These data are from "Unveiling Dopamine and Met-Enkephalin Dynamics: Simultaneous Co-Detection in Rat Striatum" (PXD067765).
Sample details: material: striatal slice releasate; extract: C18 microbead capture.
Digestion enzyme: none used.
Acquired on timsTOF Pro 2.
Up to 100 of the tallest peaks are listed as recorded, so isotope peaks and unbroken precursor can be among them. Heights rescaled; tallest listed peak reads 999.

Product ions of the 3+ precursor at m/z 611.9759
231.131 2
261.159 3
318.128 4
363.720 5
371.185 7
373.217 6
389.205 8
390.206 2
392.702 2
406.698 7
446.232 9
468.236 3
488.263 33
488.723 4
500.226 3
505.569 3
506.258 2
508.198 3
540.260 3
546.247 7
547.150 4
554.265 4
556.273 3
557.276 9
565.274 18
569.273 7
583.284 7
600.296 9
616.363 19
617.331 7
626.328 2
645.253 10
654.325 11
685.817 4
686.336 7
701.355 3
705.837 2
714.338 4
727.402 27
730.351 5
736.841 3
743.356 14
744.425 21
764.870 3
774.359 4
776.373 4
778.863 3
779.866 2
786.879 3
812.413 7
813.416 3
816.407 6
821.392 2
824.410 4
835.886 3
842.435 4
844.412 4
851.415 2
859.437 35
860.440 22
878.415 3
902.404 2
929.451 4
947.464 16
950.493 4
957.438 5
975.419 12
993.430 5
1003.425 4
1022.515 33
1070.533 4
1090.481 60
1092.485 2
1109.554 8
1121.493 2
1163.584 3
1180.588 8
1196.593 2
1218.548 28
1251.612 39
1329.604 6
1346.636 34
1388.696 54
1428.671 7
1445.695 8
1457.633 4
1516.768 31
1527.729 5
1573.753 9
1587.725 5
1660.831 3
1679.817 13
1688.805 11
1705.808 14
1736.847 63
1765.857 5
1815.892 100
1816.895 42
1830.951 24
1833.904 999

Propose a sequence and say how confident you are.
PGYKHAGTYDQKVQGGK
Conf.: 99%

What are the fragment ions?
389.205 -> y4 | 390.206 -> y4 iso1 | 406.698 -> b8^2+ | 446.232 -> b4 | 506.258 -> y14^3+ | 508.198 -> internal TYDQ | 565.274 -> b5-H2O | 583.284 -> b5 | 616.363 -> y6 | 626.328 -> a6 | 654.325 -> b6 | 686.336 -> y13-NH3^2+ | 714.338 -> b13-H2O^2+ | 727.402 -> y7-NH3 | 744.425 -> y7 | 778.863 -> b14-NH3^2+ | 835.886 -> b16-NH3^2+ | 842.435 -> y8-NH3 | 844.412 -> b16^2+ | 859.437 -> y8 | 860.440 -> y8 iso1 | 957.438 -> b9-H2O | 1022.515 -> y9 | 1090.481 -> b10 | 1180.588 -> y11 | 1218.548 -> b11 | 1251.612 -> y12 | 1329.604 -> b12-NH3 | 1346.636 -> b12 | 1388.696 -> y13 | 1428.671 -> b13-NH3 | 1445.695 -> b13 | 1516.768 -> y14 | 1573.753 -> b14 | 1679.817 -> y15 | 1736.847 -> y16 | 1833.904 -> p